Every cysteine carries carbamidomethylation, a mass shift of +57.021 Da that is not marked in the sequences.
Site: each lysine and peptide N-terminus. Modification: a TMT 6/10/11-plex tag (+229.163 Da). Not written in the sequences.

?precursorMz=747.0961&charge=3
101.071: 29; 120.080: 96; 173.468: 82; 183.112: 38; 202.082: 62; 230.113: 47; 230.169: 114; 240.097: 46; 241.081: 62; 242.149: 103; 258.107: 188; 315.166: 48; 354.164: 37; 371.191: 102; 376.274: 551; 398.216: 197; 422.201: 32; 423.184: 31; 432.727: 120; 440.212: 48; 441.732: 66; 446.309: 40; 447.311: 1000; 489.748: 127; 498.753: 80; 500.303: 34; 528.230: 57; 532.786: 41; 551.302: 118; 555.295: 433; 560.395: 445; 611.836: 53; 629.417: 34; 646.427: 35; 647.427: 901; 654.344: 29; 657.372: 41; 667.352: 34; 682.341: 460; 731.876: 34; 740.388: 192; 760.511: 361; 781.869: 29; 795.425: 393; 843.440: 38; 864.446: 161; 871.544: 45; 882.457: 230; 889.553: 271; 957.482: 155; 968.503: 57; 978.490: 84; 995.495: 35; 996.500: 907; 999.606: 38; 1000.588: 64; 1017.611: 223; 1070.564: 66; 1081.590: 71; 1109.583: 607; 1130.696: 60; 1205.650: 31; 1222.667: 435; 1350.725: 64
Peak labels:
101.07,imm. Q
202.08,internal SN
230.11,internal QE-CO
230.17,cleaved tag
240.10,internal QE-H2O
242.15,internal LQ
258.11,internal QE
315.17,internal LSN
371.19,internal LQE
376.27,y1
447.31,y2
500.30,y7-H2O++
551.30,b3
560.40,y3
629.42,y4-H2O
647.43,y4
654.34,a4
682.34,b4
760.51,y5
795.43,b5
864.45,b6-H2O
871.54,y6-H2O
882.46,b6
889.55,y6
968.50,a7
978.49,b7-H2O
996.50,b7
999.61,y7-H2O
1000.59,y7-NH3
1017.61,y7
1081.59,a8
1109.58,b8
1130.70,y8
1205.65,b9-NH3
1222.67,b9
1350.73,b10
Peptide call: GTYMLSNLLQELSLAK 0.99
Calculated monoisotopic mass: 2238.2699 Da; Precursor error: -1.5 ppm; Precursor neutral mass: 2238.266 Da

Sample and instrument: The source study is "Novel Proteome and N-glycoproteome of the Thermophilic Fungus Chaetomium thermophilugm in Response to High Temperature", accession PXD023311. The material is from Thermochaetoides thermophila. Recorded for this sample: strain: CGMCC 3.17990; material: mycelium; medium: CCM medium; time: 3 days growth; temperature: 30, 50 and 55 °C mixed in one TMT set; fraction: 11. The peptides result from digestion with trypsin. How were the spectra acquired? On Q Exactive Plus, using HCD.